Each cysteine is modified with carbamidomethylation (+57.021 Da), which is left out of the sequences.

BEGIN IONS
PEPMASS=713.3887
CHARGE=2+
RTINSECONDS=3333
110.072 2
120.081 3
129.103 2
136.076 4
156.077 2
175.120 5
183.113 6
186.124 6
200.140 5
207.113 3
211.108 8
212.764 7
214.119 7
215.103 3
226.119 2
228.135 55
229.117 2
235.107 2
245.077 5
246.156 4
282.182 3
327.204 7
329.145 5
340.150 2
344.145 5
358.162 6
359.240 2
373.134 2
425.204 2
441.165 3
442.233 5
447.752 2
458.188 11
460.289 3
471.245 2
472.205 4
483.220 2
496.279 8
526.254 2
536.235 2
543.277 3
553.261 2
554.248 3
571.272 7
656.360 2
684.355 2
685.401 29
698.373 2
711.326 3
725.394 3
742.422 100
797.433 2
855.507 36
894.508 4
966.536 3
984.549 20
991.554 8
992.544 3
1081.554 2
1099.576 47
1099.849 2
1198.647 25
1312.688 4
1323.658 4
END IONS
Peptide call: INVDEIGPQTLAR [0.99]
Formula: C61H104N18O21; Precursor error: +0.4 ppm; Backbone bonds with an ion: 11 of 12; Protein match: Hemoglobin, beta adult 2 (hbba2, Q6ZM12); Taxon: Danio rerio; Order not fixed by the main ion series: P8-Q9
Fragment ions:
y1 175.120
internal-NV-CO 186.124
a2 200.140
b2-NH3 211.108
internal-NV 214.119
internal-VD 215.103
internal-PQ 226.119
b2 228.135
internal-DE 245.077
y2 246.156
b3 327.204
internal-NVD 329.145
internal-DEI-H2O 340.150
internal-VDE 344.145
internal-DEI 358.162
y3 359.240
b4-NH3 425.204
b4 442.233
internal-NVDE 458.188
y4 460.289
a5 543.277
b5-H2O 553.261
b5-NH3 554.248
b5 571.272
a6 656.360
b6 684.355
y6 685.401
y7-NH3 725.394
y7 742.422
y8 855.507
y9-H2O 966.536
y9 984.549
y10 1099.576
y11 1198.647
y12 1312.688

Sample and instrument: The sample derives from Danio rerio. Sample details: material: gastrointestinal tract. Protease: trypsin. Setup: Q Exactive HF, HCD.